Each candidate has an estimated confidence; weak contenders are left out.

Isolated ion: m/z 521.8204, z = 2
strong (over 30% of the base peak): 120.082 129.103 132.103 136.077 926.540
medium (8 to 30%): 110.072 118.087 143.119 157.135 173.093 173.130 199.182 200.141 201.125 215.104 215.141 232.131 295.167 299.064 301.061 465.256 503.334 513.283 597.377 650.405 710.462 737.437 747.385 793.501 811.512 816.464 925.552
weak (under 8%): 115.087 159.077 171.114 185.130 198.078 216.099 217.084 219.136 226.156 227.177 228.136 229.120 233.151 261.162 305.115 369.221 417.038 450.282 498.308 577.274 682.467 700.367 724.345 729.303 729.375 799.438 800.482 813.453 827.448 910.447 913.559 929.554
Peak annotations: 118.087 -> y1, 232.131 -> y2, 816.464 -> y7, 929.554 -> y8, 227.177 -> b2, 498.308 -> b4, 597.377 -> b5, 710.462 -> b6, 811.512 -> b7, 925.552 -> b8, 215.104 -> y2-NH3, 799.438 -> y7-NH3, 793.501 -> b7-H2O, 199.182 -> a2, 682.467 -> a6
Likeliest peptide: LLDRVITNV
Posterior probability: 99%
Modified residues: none
Calculated mass: 1041.6182 Da
Backbone bonds with an ion: 7 of 8
Organism: Homo sapiens
Neutral mass: 1041.626 Da

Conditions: Sampled organism(s): Homo sapiens. The study asks how aberrant SUMOylation shapes the HLA class-I immunopeptidome of lymphoma and other cancer cells. A panel of lymphoma cell lines was profiled by HLA-I ligandomics, and selected lines were treated with the SUMOylation inhibitor subasumstat (TAK-981), IFN-gamma or both. This deposit holds a single HLA class-I ligand run from one untreated panel cell line. Cells lysed in 1% CHAPS; HLA-A/B/C complexes immunopurified with W6/32 antibody, peptides eluted with 1% TFA, C18 desalted; nano-LC-MS/MS data-dependent acquisition on Orbitrap, unspecific Byonic search with netMHCpan binding assignment. Sample conditions: strain: Karpas-1106P; material: cells (cell line); health: primary mediastinal large B-cell lymphoma; extract: HLA class-I bound peptides (W6/32 immunopurification). The peptides were not produced by a protease digestion step. Instrument: Q Exactive; fragmentation: HCD.